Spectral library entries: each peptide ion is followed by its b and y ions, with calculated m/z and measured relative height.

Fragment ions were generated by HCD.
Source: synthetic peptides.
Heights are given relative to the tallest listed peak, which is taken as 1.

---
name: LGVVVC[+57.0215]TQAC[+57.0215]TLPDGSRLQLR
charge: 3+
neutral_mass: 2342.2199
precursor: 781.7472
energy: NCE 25
mzs: [1037.5303,987.9960,938.4619,858.4465,807.9227,743.8934,729.3964,708.3748,628.3595,628.3487,521.2936,468.3181,415.2538,369.2496,270.1812,171.1128]
intensities: [0.36,0.92,1.00,0.38,0.18,0.16,0.06,0.12,0.13,0.13,0.13,0.13,0.05,0.31,0.40,0.06]
ion: ["y18++","y17++","y16++","y15++","y14++","y13++","b7","y12++","y11++","b6","y9++","b5","y7++","b4","b3","b2"]

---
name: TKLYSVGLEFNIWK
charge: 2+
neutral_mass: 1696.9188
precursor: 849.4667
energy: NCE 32
mzs: [1468.7834,1365.7413,1355.6995,1252.6572,1192.6361,1138.6143,1105.6040,1006.5356,949.5142,862.5033,836.4301,798.9429,749.4192,707.3875,692.3978,593.3293,560.3191,506.2973,446.2762,343.2340,333.1921,230.1499,147.1128]
intensities: [0.43,0.11,0.69,0.18,0.64,0.06,0.28,0.79,0.13,0.04,0.19,0.07,0.04,0.32,0.14,0.09,0.24,0.23,0.14,0.71,0.58,1.00,0.20]
ion: ["y12","b12","y11","b11","y10","b10","y9","y8","y7","b8","y6","y13++","b7","y5","b6","b5","y4","b4","y3","b3","y2","b2","y1"]

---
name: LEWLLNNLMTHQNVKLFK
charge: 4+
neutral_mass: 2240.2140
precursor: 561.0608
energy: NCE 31
mzs: [1245.6772,1114.6367,907.0113,883.4672,876.5302,850.4692,793.9272,769.4243,748.4716,736.9058,679.8843,667.0364,655.3813,650.0206,623.3423,605.0099,567.3152,557.8220,542.2973,535.3602,507.2982,429.2133,407.2653,294.1812,243.1339,147.1128]
intensities: [0.06,0.08,0.31,0.06,0.10,1.00,0.87,0.09,0.06,0.30,0.23,0.12,0.07,0.05,0.69,0.11,0.08,0.30,0.15,0.05,0.21,0.25,0.14,0.14,0.52,0.14]
ion: ["y10","y9","y15++","b7","y7","y14++","y13++","b6","y6","y12++","y11++","y16+++","b5","b16+++","y10++","y15+++","y14+++","y9++","b4","y4","y8++","b3","y3","y2","b2","y1"]

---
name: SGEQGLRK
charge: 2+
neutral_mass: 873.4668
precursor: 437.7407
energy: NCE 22
mzs: [730.4206,728.3686,601.3780,473.3195,402.1619,394.2247,365.7140,364.6879,303.2139,301.1927,274.1034,147.1128,145.0608]
intensities: [0.23,0.33,0.89,1.00,0.21,0.60,0.64,0.11,0.13,0.36,0.67,0.38,0.34]
ion: ["y6","b7","y5","y4","b4","y7++","y6++","b7++","y2","y5++","b3","y1","b2"]

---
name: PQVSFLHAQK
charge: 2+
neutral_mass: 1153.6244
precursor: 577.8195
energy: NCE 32
mzs: [1057.5789,1008.5261,929.5203,880.4676,830.4519,809.4304,743.4199,672.3715,596.3515,559.2875,529.2931,504.7667,483.2674,465.2638,440.7374,412.2191,405.2189,346.2085,325.1870,275.1714,226.1186,147.1128]
intensities: [0.14,0.02,0.69,0.06,0.53,0.06,0.11,0.07,0.13,0.03,0.02,0.06,0.22,0.06,0.03,0.03,0.07,0.18,0.19,0.10,1.00,0.12]
ion: ["y9","b9","y8","b8","y7","b7","y6","b6","y5","b5","y9++","b9++","y4","y8++","b8++","b4","b7++","y3","b3","y2","b2","y1"]

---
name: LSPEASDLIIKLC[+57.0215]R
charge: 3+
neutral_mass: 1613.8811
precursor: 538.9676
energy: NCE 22
mzs: [915.5808,751.4058,707.8898,689.4127,659.3634,594.8421,576.3286,559.3235,515.8075,458.2940,448.2337,345.2100,201.1234,175.1190]
intensities: [0.01,0.10,1.00,0.02,0.10,0.10,0.01,0.03,0.01,0.03,0.01,0.01,0.23,0.01]
ion: ["y7","y13++","y12++","y5","y11++","y10++","y4","y9++","y8++","y7++","y3","y5++","b2","y1"]

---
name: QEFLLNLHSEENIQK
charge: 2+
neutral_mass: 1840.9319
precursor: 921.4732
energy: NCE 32
mzs: [1584.8380,1567.7751,1454.6910,1340.6481,1324.6855,1211.6055,1211.6014,1097.5586,1082.5629,995.5309,984.4745,858.4720,848.4205,847.4156,792.9227,760.3835,745.3879,727.8492,662.8464,631.3450,631.3409,606.3064,606.3044,549.2829,518.2609,502.2984,492.7409,405.1768,388.2554,275.1714,258.1085,147.1128]
intensities: [0.08,0.07,0.07,0.05,0.45,0.75,0.75,0.39,0.03,0.10,1.00,0.04,0.21,0.70,0.23,0.17,0.08,0.08,0.14,0.29,0.29,0.07,0.07,0.02,0.27,0.24,0.02,0.81,0.18,0.41,0.57,0.23]
ion: ["y13","b13","b12","b11","y11","b10","y10","y9","b9","b8","y8","b7","b14++","y7","y13++","y6","b6","b12++","y11++","b5","y5","b10++","y10++","y9++","b4","y4","y8++","b3","y3","y2","b2","y1"]